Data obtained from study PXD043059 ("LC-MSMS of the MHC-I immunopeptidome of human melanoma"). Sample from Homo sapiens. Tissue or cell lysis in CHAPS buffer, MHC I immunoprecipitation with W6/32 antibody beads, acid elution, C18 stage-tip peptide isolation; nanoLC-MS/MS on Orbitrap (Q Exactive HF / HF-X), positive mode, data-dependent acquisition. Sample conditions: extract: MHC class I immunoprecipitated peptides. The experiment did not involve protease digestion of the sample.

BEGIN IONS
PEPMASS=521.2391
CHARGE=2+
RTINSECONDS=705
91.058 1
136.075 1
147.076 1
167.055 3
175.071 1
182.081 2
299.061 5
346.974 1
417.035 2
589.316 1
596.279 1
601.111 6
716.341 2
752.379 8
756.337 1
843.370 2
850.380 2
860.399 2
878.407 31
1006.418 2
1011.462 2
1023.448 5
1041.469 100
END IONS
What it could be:
  SSDRNRGSY | 0.90
Mods: none
Elemental formula: C40H64N16O17
Mass error: +0.1 ppm
Matched intensity: 68%
Bond coverage: 5 of 8
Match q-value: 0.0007
Protein match: HLA class I histocompatibility antigen, alpha chain F (HLA-F, P30511)
Protein's organism: Homo sapiens
Marked peaks: 182.08 [y1 +Y] | 596.28 [y5] | 752.38 [y6 +R] | 175.07 [b2 +SS] | 716.34 [b6] | 860.40 [b8 +GS] | 850.38 [y7-NH3] | 756.34 [b7-NH3] | 843.37 [b8-NH3] | 147.08 [a2] | 1041.47 [parent] | 136.08 [imm(Y)]